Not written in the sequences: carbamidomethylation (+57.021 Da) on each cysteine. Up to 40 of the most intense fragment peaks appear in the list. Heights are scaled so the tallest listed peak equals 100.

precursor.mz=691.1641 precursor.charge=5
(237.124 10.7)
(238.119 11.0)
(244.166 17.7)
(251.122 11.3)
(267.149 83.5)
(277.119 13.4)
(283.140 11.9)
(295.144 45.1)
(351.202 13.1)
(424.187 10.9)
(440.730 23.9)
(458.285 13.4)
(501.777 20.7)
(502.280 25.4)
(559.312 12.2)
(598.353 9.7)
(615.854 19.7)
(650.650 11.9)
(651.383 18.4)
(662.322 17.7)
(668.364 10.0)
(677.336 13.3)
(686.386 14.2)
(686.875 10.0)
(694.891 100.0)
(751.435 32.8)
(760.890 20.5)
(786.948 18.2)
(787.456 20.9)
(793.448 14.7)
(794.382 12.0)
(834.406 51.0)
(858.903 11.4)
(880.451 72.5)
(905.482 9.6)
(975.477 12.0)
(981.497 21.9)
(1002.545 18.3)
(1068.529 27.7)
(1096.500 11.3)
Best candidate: no reliable match
Observed mass: 3450.784 Da

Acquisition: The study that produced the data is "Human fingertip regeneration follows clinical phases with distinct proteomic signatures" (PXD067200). The biological material was derived from Homo sapiens. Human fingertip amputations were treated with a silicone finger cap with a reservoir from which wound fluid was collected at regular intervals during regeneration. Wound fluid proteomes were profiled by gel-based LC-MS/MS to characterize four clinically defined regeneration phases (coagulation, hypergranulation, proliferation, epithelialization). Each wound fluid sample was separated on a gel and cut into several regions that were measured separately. Recorded for this sample: material: wound fluid; clinical group: fingertip amputation wound; treatment: silicone finger cap. Protease for the digest: trypsin. Mass spectrometer: Q Exactive HF.